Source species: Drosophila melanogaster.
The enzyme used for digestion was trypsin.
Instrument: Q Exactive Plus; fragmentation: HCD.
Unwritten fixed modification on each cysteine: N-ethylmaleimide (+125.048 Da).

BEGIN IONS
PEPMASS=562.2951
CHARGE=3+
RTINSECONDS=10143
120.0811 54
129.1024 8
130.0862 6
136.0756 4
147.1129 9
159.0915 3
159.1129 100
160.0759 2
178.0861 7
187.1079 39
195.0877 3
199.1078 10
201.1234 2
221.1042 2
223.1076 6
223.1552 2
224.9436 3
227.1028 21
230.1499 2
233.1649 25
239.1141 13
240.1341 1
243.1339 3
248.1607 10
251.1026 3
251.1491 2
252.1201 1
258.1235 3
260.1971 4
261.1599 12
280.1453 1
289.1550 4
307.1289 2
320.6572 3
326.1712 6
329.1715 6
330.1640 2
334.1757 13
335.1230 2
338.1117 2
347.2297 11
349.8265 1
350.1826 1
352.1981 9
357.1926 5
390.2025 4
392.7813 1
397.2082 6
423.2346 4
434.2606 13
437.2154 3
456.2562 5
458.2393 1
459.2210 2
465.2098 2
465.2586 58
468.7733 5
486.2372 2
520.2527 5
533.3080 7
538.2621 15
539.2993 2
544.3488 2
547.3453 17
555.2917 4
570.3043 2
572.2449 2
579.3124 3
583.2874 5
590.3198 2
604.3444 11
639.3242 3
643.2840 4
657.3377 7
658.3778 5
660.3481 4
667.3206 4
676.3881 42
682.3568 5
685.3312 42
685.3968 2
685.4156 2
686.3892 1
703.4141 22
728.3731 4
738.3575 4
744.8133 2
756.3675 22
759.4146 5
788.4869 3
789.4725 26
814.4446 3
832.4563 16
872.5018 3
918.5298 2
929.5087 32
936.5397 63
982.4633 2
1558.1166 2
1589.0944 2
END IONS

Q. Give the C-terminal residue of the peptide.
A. Residue: lysine (K).

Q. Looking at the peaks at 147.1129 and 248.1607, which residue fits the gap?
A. A residue mass of 101.0477, that of threonine (T), matches the observed gap of 101.0478.

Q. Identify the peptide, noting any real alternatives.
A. THIADFAPEVAWVTK (prob. 99%)

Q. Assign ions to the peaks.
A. {"147.1129": "y1 +K", "248.1607": "y2 +T", "347.2297": "y3 +V", "533.3080": "y4 +W", "604.3444": "y5 +A", "703.4141": "y6 +V", "832.4563": "y7 +E", "929.5087": "y8 +P", "465.2586": "y8²⁺", "239.1141": "b2 +TH", "352.1981": "b3 +I", "423.2346": "b4 +A", "538.2621": "b5 +D", "685.3312": "b6 +F", "756.3675": "b7 +A", "982.4633": "b9 +PE", "129.1024": "y1-H2O", "130.0862": "y1-NH3", "230.1499": "y2-H2O", "685.3968": "y6-H2O", "686.3892": "y6-NH3", "814.4446": "y7-H2O", "456.2562": "y8-H2O²⁺", "221.1042": "b2-H2O", "520.2527": "b5-H2O", "667.3206": "b6-H2O", "738.3575": "b7-H2O", "657.3377": "a6", "728.3731": "a7", "326.1712": "internal-PEV", "357.1926": "internal-VAW", "397.2082": "internal-APEV", "437.2154": "internal-HIAD", "458.2393": "internal-AWVT", "486.2372": "internal-EVAW", "583.2874": "internal-PEVAW", "682.3568": "internal-PEVAWV", "120.0811": "immonium F", "159.0915": "immonium W"}
Probably co-isolated: SVFLELSSLK (2+), giving b2 187.1079, y2 260.1971, b3 334.1757, y4 434.2606, y5 547.3453, y6 676.3881, y7 789.4725, y8 936.5397